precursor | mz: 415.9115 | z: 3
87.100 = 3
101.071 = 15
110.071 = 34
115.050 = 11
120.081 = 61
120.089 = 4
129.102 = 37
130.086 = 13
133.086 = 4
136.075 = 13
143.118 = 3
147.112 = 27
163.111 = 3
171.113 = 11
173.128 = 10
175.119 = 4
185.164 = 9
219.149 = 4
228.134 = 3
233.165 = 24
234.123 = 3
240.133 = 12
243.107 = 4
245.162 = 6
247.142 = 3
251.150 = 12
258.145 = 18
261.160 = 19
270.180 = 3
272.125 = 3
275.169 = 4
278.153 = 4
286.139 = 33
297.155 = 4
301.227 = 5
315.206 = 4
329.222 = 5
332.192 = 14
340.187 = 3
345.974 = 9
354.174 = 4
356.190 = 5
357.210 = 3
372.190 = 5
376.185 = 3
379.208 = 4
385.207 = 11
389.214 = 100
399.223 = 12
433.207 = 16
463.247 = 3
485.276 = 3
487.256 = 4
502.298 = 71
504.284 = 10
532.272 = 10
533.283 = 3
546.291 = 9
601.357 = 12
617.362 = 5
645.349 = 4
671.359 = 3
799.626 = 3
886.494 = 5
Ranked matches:
1) LFVN(deam)GLVLGGQK (prob. 99%)
Formula: C58H96N14O16; Precursor error: -0.2 ppm; Intensity explained: 72%
Ion assignments:
87.100 = 3 ?
101.071 = 15 imm(Q)
110.071 = 34 ?
115.050 = 11 int GG
120.081 = 61 imm(F)
120.089 = 4 ?
129.102 = 37 y1-H2O
130.086 = 13 y1-NH3
133.086 = 4 ?
136.075 = 13 ?
143.118 = 3 int GL-CO
147.112 = 27 y1
163.111 = 3 ?
171.113 = 11 int GL
173.128 = 10 ?
175.119 = 4 ?
185.164 = 9 ?
219.149 = 4 int FV-CO
228.134 = 3 int LGG
233.165 = 24 a2
234.123 = 3 ?
240.133 = 12 ?
243.107 = 4 int GGQ
245.162 = 6 ?
247.142 = 3 int FV
251.150 = 12 ?
258.145 = 18 y2-NH3
261.160 = 19 b2
270.180 = 3 int GLV
272.125 = 3 int VN(deam)G
275.169 = 4 y2
278.153 = 4 ?
286.139 = 33 int N(deam)GL
297.155 = 4 ?
301.227 = 5 ?
315.206 = 4 ?
329.222 = 5 ?
332.192 = 14 y3
340.187 = 3 ?
345.974 = 9 ?
354.174 = 4 ?
356.190 = 5 int LGGQ
357.210 = 3 ?
372.190 = 5 y4-NH3
376.185 = 3 ?
379.208 = 4 ?
385.207 = 11 int VN(deam)GL
389.214 = 100 y4
399.223 = 12 ?
433.207 = 16 ?
463.247 = 3 ?
485.276 = 3 y5-NH3
487.256 = 4 ?
502.298 = 71 y5
504.284 = 10 a5
532.272 = 10 b5
533.283 = 3 b5 13C
546.291 = 9 ?
601.357 = 12 y6
617.362 = 5 a6
645.349 = 4 b6
671.359 = 3 ?
799.626 = 3 ?
886.494 = 5 y9

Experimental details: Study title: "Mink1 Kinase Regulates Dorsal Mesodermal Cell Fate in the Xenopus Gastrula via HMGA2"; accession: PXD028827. The sample is from Xenopus tropicalis. Note that the instrument was LTQ Orbitrap Elite.